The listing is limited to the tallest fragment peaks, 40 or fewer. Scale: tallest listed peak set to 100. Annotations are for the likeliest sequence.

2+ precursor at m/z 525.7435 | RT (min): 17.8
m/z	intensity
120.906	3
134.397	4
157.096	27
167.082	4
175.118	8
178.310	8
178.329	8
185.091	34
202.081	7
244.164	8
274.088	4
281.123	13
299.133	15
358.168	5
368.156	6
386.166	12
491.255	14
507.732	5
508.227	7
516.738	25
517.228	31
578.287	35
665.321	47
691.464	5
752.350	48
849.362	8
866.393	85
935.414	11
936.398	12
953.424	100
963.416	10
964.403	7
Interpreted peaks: 157.096 = a2, 167.082 = b2-H2O, 175.118 = y1, 185.091 = b2, 202.081 = internal-SN, 281.123 = b3-H2O, 299.133 = b3, 358.168 = a4, 368.156 = b4-H2O, 386.166 = b4, 491.255 = y5, 516.738 = precursor-H2O++, 517.228 = precursor-NH3++, 578.287 = y6, 665.321 = y7, 752.350 = y8, 849.362 = y9-NH3, 866.393 = y9, 935.414 = y10-H2O, 936.398 = y10-NH3, 953.424 = y10
Top candidate: PSNSSSSSAAR
P(correct): 0.99
Mods: none | Elemental formula: C39H67N15O19 | Calculated monoisotopic mass: 1049.4738 Da | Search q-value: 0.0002 | Neutral mass: 1049.472 Da | Specificity: one end was not made by the enzyme | Order not fixed by the main ion series: S7-A10

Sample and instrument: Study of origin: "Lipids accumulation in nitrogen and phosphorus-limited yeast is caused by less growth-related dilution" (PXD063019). Organisms in this study: Yarrowia lipolytica and Rhodotorula toruloides. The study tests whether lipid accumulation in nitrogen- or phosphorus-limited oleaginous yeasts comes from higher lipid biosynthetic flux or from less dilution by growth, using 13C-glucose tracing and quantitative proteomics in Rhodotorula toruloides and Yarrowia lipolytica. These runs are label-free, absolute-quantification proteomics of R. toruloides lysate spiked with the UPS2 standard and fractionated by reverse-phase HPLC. The peptides result from digestion with trypsin. Ion dissociation was performed by HCD.